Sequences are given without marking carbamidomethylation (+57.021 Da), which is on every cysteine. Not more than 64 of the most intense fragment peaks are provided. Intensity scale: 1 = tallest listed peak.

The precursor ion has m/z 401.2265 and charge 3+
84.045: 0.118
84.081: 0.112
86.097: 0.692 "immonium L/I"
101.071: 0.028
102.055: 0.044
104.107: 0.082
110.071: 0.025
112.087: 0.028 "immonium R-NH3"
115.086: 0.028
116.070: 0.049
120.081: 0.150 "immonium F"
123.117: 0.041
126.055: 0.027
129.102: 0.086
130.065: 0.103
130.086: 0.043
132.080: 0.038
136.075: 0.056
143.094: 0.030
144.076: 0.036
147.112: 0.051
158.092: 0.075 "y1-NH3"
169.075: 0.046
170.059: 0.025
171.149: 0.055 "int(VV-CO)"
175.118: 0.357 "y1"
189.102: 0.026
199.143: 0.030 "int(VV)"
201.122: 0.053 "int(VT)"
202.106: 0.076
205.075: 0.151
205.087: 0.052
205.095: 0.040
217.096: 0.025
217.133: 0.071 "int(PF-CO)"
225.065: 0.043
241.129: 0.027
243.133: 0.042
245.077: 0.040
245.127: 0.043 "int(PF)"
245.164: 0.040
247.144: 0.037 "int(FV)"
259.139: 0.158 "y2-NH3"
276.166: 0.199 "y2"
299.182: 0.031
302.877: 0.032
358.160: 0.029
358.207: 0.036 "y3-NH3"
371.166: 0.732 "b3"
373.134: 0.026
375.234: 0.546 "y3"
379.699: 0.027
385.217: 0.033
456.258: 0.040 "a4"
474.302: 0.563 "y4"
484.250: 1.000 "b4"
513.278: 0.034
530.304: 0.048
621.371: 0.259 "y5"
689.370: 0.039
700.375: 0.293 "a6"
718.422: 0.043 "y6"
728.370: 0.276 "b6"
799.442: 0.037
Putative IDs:
#1 (+42.01)-RGDLPFVVTR, highly likely
Elemental formula: C54H88N16O15
Precursor mass error: -3.2 ppm
Bonds covered: 7 of 9
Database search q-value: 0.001

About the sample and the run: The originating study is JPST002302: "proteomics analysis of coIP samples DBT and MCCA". Source organism: Mus musculus. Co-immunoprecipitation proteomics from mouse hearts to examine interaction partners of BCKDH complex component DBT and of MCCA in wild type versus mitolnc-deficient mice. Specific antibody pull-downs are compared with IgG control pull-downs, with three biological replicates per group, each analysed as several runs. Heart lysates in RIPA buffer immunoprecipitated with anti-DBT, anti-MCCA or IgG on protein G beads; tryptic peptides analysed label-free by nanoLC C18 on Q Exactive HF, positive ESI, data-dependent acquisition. Sample conditions: genotype: wild type; treatment: anti-MCCA antibody pull-down. The peptides result from digestion with trypsin. The technique used to fragment the peptides was HCD.